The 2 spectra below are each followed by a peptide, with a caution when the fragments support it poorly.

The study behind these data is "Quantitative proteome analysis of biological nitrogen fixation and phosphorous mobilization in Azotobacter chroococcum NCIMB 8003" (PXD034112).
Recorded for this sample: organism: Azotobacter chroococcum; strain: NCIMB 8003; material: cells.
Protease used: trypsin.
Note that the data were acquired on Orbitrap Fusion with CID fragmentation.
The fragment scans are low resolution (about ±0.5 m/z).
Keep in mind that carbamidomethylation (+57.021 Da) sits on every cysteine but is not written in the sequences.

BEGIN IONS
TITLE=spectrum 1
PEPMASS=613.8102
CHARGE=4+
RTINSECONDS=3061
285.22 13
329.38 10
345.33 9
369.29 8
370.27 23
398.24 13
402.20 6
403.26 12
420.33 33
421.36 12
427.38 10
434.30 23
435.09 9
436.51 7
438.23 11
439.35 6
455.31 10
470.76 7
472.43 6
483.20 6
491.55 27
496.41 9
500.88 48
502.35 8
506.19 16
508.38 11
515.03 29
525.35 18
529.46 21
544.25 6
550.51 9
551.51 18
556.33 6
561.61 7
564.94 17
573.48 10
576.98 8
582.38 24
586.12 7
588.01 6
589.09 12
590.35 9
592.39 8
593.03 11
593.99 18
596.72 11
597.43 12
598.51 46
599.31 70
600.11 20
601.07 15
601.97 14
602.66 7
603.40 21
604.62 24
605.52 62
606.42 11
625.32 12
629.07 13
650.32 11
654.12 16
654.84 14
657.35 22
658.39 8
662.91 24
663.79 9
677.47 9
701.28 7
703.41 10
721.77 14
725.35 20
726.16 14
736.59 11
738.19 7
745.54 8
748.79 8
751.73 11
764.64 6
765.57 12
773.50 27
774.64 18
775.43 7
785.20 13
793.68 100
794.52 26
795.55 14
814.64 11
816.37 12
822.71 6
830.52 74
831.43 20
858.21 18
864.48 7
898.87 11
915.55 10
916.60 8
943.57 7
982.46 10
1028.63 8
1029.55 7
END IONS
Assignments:
496.41  y4
625.32  y5 +E
470.76  y8(2+) +SDI
598.51  y11(2+) +GQA
662.91  y12(2+) +Q
793.68  y15(2+) +GGF
329.38  b5(2+)
564.94  b10(2+)
629.07  b11(2+) +Q
858.21  b16(2+)
657.35  b5 or b12(2+)
736.59  y13(2+) or b20(3+)
Hits:
1. MM[Oxidation]IHQPLGGFQGQASDIEIHAR [50%]
2. M[Oxidation]MIHQPLGGFQGQASDIEIHAR [50%]
Too few site-determining ions to place the modification firmly.
Precursor neutral mass: 2451.212 Da

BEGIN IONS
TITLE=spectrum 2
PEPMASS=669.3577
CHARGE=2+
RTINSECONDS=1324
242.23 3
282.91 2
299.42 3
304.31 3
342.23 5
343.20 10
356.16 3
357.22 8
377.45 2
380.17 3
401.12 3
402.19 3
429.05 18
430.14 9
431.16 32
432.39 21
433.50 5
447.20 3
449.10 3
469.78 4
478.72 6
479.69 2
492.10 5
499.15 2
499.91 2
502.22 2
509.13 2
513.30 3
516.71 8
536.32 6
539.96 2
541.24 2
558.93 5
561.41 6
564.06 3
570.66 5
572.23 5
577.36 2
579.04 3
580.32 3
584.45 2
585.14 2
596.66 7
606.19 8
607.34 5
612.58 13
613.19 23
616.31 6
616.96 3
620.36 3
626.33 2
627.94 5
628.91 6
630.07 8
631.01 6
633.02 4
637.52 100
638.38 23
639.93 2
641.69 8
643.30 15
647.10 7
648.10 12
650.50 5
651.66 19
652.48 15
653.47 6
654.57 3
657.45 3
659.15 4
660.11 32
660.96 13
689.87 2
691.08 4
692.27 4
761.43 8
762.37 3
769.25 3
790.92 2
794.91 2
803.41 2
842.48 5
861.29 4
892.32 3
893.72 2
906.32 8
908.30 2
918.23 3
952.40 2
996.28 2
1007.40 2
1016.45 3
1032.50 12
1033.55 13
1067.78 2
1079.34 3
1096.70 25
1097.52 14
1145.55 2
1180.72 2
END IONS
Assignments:
648.10  y5
761.43  y6 +L
1096.70  y9 +GMM[Oxidation]
613.19  y10(2+) +K
242.23  b2 +IK
577.36  b5 +GMM[Oxidation]
906.32  b8 +LTD
1016.45  b9-H2O
1145.55  b10-H2O
402.19  a4
660.11  prec-H2O(2+)
762.37  y6 isotope
1097.52  y9 isotope
Hits:
1. IKGMM[Oxidation]LTDKER [80%]
2. IKGM[Oxidation]MLTDKER [20%]
Too few site-determining ions to place the modification firmly.
Precursor neutral mass: 1336.701 Da